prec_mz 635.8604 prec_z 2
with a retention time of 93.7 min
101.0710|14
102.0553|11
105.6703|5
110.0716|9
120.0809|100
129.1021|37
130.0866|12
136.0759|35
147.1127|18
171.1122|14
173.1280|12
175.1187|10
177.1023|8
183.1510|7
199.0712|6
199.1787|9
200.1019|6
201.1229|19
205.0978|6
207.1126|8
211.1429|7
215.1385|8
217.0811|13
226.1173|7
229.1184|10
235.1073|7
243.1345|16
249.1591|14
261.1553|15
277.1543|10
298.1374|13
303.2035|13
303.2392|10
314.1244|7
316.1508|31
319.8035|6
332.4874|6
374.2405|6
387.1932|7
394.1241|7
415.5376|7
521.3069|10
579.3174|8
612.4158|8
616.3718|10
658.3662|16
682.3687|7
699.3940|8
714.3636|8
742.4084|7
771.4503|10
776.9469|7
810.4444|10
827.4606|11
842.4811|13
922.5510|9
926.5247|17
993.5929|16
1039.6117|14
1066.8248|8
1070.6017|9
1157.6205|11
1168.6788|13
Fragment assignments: [(120.0809, "immonium F"), (129.1021, "y1-H2O"), (316.1508, "b3"), (201.1229, "b2"), (147.1127, "y1"), (658.3662, "y5"), (261.1553, "y2"), (842.4811, "y7"), (298.1374, "b3-H2O"), (173.1280, "a2"), (130.0866, "y1-NH3"), (1157.6205, "y10"), (521.3069, "y4"), (771.4503, "y6"), (1070.6017, "y9"), (110.0716, "immonium H"), (579.3174, "y10^2"), (374.2405, "y3")]
Hits:
* LSDLALHFLNK 99%
Explained intensity: 44% | Cleavages seen: 10 of 10 | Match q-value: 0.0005 | Source protein: T-complex protein 1 subunit delta (CCT4, P50991) | Protein positions: 309-319 | Protein's organism: Homo sapiens | Peptide ends: one end was not made by the enzyme

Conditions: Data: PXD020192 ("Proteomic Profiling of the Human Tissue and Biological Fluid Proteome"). The sample derives from Homo sapiens. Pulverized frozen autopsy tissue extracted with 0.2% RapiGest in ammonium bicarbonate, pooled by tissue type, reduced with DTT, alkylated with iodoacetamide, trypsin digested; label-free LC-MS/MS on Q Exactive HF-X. Recorded for this sample: material: frontal cortex; clinical group: normal. Proteolytic enzyme: trypsin. Fragmentation by HCD.